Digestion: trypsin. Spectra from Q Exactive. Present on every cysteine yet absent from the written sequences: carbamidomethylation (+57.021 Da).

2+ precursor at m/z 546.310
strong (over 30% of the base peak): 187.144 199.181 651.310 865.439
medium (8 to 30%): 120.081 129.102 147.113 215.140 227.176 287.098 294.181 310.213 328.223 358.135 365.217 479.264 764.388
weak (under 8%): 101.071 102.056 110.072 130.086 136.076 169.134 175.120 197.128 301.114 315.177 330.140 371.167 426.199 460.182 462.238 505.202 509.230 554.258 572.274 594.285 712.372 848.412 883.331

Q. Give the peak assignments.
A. {"y1+": 147.11, "y2+": 294.18, "y3+": 365.22, "y4+": 479.26, "y5+": 594.29, "y6+": 651.31, "y7+": 764.39, "y8+": 865.44, "b2+": 227.18, "b3+": 328.22, "y1-H2O+": 129.10, "y1-NH3+": 130.09, "y4-NH3+": 462.24, "y8-NH3+": 848.41, "b3-H2O+": 310.21, "a2+": 199.18, "internal IT-CO": 187.14, "internal IT-H2O": 197.13, "internal IT": 215.14, "internal GDN": 287.10, "internal DNA": 301.11, "internal GDNA": 358.14, "immonium F": 120.08}

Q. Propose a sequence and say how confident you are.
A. LITIGDNAFK
Chance of being right: 99%

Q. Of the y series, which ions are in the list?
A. y1, y2, y3, y4, y5, y6, y7 and y8.

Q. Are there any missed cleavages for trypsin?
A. No site was missed.

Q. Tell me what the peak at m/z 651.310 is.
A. For m/z 651.310, the assignment is y6+: the last 6 residues (GDNAFK), charge 1+.